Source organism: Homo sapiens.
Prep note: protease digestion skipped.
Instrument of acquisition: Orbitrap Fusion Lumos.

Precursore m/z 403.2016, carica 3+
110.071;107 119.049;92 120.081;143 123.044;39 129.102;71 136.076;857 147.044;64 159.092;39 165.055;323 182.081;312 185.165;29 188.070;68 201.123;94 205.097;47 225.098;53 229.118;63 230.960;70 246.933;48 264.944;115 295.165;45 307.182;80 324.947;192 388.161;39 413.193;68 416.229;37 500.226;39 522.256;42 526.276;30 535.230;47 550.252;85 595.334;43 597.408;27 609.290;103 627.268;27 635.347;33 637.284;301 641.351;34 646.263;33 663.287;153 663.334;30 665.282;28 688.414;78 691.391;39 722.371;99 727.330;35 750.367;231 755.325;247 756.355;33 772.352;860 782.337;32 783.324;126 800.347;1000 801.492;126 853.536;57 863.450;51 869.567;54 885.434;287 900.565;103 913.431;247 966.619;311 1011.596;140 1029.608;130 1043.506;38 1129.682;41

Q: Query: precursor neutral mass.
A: The neutral mass is 1206.583 Da, from (m/z − 1.00728) × 3.

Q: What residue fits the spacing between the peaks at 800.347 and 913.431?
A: Peak-to-peak difference 113.084; matches leucine or isoleucine (L/I), residue mass 113.084.

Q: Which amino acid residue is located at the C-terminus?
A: Tyrosine [Y].

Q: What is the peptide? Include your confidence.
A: YSHFQHLLY
Estimated probability: 0.99

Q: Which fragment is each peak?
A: y1 (182.081); y2 (295.165); b3 (388.161); b4 (535.230); b5 (663.287); b6 (800.347); b7 (913.431); b5-NH3 (646.263); b6-H2O (782.337); b6-NH3 (783.324); a6 (772.352); a7 (885.434); int. HFQ (413.193); int. SHFQ (500.226); int. FQHL (526.276); int. HFQH (550.252); immonium H (110.071); immonium F (120.081); immonium Y (136.076)

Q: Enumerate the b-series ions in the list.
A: b3, b4, b5, b6 and b7.

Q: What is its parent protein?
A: BLOC-2 complex member HPS3 (HPS3, Q969F9), residues 286 to 294.

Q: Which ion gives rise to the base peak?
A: The annotation at m/z 800.347 is b6, which stands for the first 6 residues (YSHFQH), charge 1+.

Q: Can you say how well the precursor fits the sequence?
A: From the calculated m/z, 403.2013, an error of +0.6 ppm follows.